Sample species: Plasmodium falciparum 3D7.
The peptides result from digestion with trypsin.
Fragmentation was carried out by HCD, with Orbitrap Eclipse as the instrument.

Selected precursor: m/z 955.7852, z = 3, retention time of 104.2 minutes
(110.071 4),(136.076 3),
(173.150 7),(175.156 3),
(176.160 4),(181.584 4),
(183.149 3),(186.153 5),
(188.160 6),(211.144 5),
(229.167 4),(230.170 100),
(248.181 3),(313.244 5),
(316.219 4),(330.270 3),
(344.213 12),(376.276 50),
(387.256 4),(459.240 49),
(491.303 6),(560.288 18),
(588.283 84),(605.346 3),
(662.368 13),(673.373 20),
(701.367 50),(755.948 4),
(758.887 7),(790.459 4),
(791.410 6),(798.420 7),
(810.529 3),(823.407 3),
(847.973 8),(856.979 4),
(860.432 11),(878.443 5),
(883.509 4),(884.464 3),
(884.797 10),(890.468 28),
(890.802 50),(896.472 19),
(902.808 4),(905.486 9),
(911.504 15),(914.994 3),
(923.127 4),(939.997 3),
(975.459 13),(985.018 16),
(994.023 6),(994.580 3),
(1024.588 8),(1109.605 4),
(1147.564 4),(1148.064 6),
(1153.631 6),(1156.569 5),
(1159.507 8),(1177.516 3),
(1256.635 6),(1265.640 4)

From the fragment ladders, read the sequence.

The precursor sits at m/z 955.7852 with charge 3+, so the neutral mass is 2864.334 Da.

Start at 19.018 (water plus a proton) and follow the y series from the C-terminus:
y1 376.276: +357.258 = K(+229.16)
y2 491.303: +115.027 = D
y3 605.346: +114.043 = N
y4 662.368: +57.022 = G
y5 791.410: +129.042 = E
Last y ion to MH+: 2073.93 = a gap, left open

b series, read from the N-terminus, beginning at a proton (1.007):
b1 344.213: +343.206 = N with the terminal +229.16
b2 459.240: +115.027 = D
b3 588.283: +129.043 = E
b4 701.367: +113.084 = L/I
b5 798.420: +97.053 = P
b6 911.504: +113.084 = L/I
b7 1024.588: +113.084 = L/I
b8 1153.631: +129.043 = E

b 1153.631 plus y 791.410 differs from the neutral mass plus two protons by 921.31 = a gap, left open

The steps fix [TMT6plex]-NDELPLLE[gap 921.31]EGNDK[TMT6plex], where a mass stands for residues that they leave open. Mass does not tell L from I, so L stands for either.

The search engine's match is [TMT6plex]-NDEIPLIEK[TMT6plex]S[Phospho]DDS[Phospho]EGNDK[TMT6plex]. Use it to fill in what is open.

Gap 921.31 -> K[TMT6plex]S[Phospho]DDS[Phospho] (921.308)
The whole peptide comes to 2864.334 Da, against 2864.334 measured.

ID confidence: almost certain
Annotated peaks:
mz,ion
230.170,whole tag
588.283,b3
701.367,b4
376.276,y1
459.240,b2
673.373,a4
560.288,a3
911.504,b6
662.368,y4
975.459,y7-H3PO4
344.213,b1
860.432,y6-H3PO4
905.486,b12-H3PO4++
847.973,b11-H3PO4++
1024.588,b7
798.420,b5
1153.631,b8
491.303,y2
791.410,y5
211.144,int IP
755.948,b9++
883.509,a6
316.219,a1
790.459,b10-H3PO4++
923.127,precursor-H3PO4+++
183.149,int IP-CO
810.529,int PLIEK[TMT6plex]
605.346,y3